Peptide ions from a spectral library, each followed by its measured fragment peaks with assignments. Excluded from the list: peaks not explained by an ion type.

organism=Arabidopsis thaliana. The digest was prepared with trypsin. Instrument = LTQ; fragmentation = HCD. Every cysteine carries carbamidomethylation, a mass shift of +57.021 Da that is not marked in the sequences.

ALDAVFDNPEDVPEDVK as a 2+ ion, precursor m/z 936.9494
120.08 123 F immonium
129.10 94 y1-18
130.09 45 y1-17
143.12 50 int AV-28
147.11 133 y1
157.13 138 a2
159.08 32 int DA-28
171.11 58 int AV
185.13 178 b2
187.07 71 int DA
201.12 32 int LD-28
227.10 32 int PE
229.12 32 int LD
246.18 105 y2
286.14 166 int DAV
300.15 463 b3
326.17 41 int VPE
342.13 155 int PED
343.20 111 y3-18
361.21 63 y3
371.19 527 b4
399.22 51 int LDAV
441.20 153 int PEDV
442.26 158 a5
456.17 27 int DNPE
470.26 182 b5
514.26 27 y9^2
569.29 51 y5-18
587.30 999 y5
686.37 177 y6
732.35 50 b7
801.40 71 y7
829.38 39 b8-17
846.39 27 b8
930.45 39 y8
1027.49 309 y9
1141.53 105 y10
1256.56 115 y11
1403.63 243 y12
1502.70 41 y13
Assignment confidence: 99%